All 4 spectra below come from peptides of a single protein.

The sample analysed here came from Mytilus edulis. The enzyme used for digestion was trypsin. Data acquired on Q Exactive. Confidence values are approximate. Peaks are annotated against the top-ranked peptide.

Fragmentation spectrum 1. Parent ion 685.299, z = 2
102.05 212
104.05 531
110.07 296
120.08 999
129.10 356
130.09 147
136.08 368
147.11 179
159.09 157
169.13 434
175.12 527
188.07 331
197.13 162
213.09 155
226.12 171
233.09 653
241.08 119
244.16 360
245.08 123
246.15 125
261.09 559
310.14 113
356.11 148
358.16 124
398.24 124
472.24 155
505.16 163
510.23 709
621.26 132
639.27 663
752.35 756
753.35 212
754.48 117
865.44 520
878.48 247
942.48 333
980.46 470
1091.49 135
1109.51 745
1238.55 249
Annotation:
ion	m/z
y1	175.12
y4	510.23
y5	639.27
y6	752.35
y7	865.44
y8	980.46
y9	1109.51
y10	1238.55
b2	261.09
b4	505.16
y5-H2O	621.26
y9-H2O	1091.49
a2	233.09
internal-ED	245.08
internal-EDL	358.16
imm. E	102.05
imm. M	104.05
imm. Y	136.08
Matches: {"MEEDLLEGYDR": "firm, 99%"}

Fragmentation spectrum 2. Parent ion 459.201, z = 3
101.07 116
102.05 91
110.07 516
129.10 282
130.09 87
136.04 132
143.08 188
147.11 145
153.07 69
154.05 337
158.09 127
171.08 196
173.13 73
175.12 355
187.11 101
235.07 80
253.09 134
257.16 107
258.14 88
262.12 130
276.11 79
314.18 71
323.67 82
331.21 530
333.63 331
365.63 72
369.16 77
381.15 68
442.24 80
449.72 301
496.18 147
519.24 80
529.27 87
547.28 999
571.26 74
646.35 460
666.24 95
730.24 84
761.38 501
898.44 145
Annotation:
ion	m/z
y1	175.12
y3	331.21
y5	547.28
y6	646.35
y7	761.38
y8	898.44
y8 2+	449.72
y10 2+	571.26
b2	235.07
b6	730.24
b6 2+	365.63
y1-NH3	158.09
y2-NH3	257.16
y3-NH3	314.18
y4-H2O	442.24
y5-H2O	529.27
b2-CH4SO	171.08
b6-CH4SO	666.24
internal-VS	187.11
internal-HD	253.09
internal-NEH	381.15
internal-NEHD	496.18
imm. E	102.05
imm. H	110.07
Matches: {"SM(ox)NEHDVSEGVR": "firm, 99%"}

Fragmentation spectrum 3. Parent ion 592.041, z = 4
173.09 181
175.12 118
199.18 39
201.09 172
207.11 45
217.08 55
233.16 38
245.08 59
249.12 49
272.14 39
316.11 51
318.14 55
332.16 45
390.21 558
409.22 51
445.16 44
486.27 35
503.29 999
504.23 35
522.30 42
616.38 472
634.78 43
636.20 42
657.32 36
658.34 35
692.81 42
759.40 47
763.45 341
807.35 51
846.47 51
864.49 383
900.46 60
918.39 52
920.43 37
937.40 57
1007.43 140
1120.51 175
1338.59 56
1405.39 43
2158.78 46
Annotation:
ion	m/z
y1	175.12
y3	390.21
y4	503.29
y5	616.38
y6	763.45
y7	864.49
b2	201.09
b3	316.11
b4	445.16
b7	807.35
b9	1007.43
b10	1120.51
b12	1338.59
y2-NH3	272.14
y4-NH3	486.27
y7-H2O	846.47
b8-H2O	918.39
a2	173.09
internal-ES	217.08
internal-ED	245.08
internal-TF	249.12
internal-ALM(ox)	332.16
Matches: {"AEDESFKEALM(ox)AYTFLLTNR": "firm, 99%"}

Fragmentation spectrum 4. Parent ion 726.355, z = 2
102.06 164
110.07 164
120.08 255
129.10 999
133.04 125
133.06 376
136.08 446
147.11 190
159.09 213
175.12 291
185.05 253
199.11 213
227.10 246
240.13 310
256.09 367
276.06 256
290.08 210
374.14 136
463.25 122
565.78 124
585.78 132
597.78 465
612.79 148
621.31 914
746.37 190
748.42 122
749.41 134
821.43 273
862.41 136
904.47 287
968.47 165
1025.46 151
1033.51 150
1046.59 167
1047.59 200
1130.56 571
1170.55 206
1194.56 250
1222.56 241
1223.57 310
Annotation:
ion	m/z
y1	175.12
y4	621.31
y6	821.43
y7	968.47
y9	1194.56
y9 2+	597.78
y7-CH4SO	904.47
y8-CH4SO	1033.51
y9-CH4SO	1130.56
y9-CH4SO 2+	565.78
b2-H2O	240.13
a1	102.06
internal-PEM(ox)	374.14
imm. Y	136.08
imm. W	159.09
Matches: {"EKPEM(ox)SIPWYR": "firm, 99%"}

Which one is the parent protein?
Transmembrane protein 143 (MEDL_32206, A0A8S3SL11).

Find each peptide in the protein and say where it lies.
SMNEHDVSEGVR (182-193), EKPEMSIPWYR (212-222), AEDESFKEALMAYTFLLTNR (366-385), MEEDLLEGYDR (472-482).

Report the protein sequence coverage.
54 of 505 residues covered (11%).